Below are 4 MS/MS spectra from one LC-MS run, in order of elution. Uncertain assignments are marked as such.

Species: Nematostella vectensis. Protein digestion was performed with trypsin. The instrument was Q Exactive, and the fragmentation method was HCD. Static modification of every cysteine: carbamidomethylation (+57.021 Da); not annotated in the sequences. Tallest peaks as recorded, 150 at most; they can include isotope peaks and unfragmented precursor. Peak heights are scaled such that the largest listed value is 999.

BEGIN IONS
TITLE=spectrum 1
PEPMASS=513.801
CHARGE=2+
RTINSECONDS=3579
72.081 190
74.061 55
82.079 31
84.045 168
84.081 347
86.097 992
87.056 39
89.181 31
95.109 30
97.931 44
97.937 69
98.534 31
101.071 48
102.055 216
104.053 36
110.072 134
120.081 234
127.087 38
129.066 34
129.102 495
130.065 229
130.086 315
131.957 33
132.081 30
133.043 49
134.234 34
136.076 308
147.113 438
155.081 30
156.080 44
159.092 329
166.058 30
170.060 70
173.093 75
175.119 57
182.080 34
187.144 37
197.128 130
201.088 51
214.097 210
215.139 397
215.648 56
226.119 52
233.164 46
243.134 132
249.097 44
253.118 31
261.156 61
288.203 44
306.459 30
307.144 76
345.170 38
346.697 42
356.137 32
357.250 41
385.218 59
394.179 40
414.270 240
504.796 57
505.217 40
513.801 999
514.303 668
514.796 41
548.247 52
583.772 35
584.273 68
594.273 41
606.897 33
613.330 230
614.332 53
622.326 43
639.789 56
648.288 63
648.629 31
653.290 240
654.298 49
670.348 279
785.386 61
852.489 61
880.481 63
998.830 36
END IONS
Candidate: RLDLDGPLK
Reliability: 40%
Alternatives: something else [60%]
Fragment assignments: 84.081 = immonium K-NH3, 86.097 = immonium L/I, 129.102 = y1-H2O+, 130.086 = y1-NH3+, 147.113 = y1+, 357.250 = y3+, 385.218 = b3+, 414.270 = y4+, 504.796 = precursor-H2O++, 513.801 = precursor++, 514.303 = precursor++ iso1, 613.330 = b5+, 614.332 = b5+ iso1, 670.348 = b6+, 852.489 = y8-H2O+, 880.481 = b8+

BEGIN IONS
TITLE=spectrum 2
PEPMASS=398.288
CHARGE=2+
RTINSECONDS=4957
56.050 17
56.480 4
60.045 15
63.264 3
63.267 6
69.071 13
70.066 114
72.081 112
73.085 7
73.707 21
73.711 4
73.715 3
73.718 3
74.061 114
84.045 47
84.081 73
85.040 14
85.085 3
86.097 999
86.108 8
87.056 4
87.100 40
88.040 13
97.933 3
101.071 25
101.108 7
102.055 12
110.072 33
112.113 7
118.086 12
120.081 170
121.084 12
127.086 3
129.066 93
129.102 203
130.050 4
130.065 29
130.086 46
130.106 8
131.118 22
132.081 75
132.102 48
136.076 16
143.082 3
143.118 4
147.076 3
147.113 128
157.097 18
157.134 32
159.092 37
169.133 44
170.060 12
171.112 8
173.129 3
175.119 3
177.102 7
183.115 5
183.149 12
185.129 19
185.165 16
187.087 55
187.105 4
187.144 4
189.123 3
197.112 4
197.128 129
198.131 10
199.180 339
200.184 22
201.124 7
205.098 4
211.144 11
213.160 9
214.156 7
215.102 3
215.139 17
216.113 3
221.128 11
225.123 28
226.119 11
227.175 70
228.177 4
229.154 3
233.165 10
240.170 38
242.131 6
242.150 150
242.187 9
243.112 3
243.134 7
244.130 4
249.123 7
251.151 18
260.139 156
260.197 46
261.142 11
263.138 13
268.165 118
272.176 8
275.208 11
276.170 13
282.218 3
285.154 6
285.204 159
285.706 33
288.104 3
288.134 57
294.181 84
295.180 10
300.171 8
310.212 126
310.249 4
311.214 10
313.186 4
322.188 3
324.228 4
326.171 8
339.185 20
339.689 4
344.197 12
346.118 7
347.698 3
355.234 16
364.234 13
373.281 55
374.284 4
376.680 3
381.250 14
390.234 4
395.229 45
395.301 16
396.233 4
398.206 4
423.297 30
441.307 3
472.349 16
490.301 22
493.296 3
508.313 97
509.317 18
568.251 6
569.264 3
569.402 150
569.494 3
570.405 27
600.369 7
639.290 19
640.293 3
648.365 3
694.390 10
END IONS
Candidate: LLPVILK
Reliability: 40%
Alternatives: ILPVLIK [40%]; something else [20%]
The sequence fits with Ile and with Leu.
Fragment assignments for the leading candidate: 70.066 = immonium P, 72.081 = immonium V, 73.085 = immonium V iso1, 84.081 = immonium K-NH3, 85.085 = immonium K-NH3 iso1, 86.097 = immonium L/I, 87.100 = immonium L/I iso1, 101.108 = immonium K, 129.102 = y1-H2O+, 130.086 = y1-NH3+, 147.113 = y1+, 169.133 = PV-CO internal, 183.149 = LP-CO internal, 185.165 = VI-CO internal, 197.128 = PV internal, 198.131 = PV internal iso1, 199.180 = a2+, 200.184 = a2+ iso1, 211.144 = LP internal, 213.160 = VI internal, 227.175 = b2+, 228.177 = b2+ iso1, 242.187 = y2-H2O+, 260.197 = y2+, 285.204 = y5++, 285.706 = y5++ iso1, 310.212 = LPV internal, 311.214 = LPV internal iso1, 324.228 = b3+, 373.281 = y3+, 374.284 = y3+ iso1, 395.301 = a4+, 423.297 = b4+, 472.349 = y4+, 569.402 = y5+, 570.405 = y5+ iso1

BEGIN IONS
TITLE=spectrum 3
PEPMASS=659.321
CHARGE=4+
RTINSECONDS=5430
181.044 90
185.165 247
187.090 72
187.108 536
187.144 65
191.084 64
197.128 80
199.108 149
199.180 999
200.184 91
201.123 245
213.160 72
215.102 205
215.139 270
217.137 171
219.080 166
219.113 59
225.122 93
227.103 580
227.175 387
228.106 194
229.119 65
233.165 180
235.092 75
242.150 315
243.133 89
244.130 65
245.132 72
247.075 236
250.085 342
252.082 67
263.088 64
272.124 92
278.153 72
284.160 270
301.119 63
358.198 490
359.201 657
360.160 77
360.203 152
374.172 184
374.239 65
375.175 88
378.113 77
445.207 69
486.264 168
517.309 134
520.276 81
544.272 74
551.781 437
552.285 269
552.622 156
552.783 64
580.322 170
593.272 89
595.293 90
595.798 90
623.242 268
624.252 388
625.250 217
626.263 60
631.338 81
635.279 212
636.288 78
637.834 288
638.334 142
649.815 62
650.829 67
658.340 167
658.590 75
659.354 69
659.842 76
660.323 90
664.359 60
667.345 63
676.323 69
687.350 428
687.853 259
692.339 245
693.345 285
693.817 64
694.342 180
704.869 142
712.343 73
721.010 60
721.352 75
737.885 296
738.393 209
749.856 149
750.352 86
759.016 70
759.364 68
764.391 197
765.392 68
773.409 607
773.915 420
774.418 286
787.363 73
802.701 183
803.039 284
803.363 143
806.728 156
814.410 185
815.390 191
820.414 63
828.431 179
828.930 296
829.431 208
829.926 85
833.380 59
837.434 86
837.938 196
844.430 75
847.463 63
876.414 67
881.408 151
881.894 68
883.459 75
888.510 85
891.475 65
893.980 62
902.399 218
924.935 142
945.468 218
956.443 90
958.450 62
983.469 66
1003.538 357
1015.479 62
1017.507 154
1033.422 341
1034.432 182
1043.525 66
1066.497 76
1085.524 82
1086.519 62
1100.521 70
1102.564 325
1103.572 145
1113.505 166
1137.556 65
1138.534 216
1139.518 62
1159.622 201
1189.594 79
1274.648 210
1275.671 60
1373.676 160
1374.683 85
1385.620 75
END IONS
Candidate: no confident match

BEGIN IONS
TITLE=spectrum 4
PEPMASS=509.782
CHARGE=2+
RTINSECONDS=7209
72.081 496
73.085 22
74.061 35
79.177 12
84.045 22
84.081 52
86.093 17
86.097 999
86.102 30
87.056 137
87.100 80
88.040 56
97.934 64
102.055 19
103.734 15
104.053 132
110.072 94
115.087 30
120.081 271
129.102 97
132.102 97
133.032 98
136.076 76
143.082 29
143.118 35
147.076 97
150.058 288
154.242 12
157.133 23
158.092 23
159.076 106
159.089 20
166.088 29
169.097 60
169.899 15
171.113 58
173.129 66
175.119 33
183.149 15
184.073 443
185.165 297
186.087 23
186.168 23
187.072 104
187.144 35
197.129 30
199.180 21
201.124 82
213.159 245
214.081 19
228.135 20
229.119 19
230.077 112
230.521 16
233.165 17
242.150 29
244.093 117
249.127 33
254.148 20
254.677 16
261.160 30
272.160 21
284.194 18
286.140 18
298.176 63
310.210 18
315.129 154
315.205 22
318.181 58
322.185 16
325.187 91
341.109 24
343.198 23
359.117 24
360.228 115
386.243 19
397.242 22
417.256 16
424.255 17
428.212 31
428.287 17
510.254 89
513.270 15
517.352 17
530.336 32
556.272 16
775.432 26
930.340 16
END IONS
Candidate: unidentified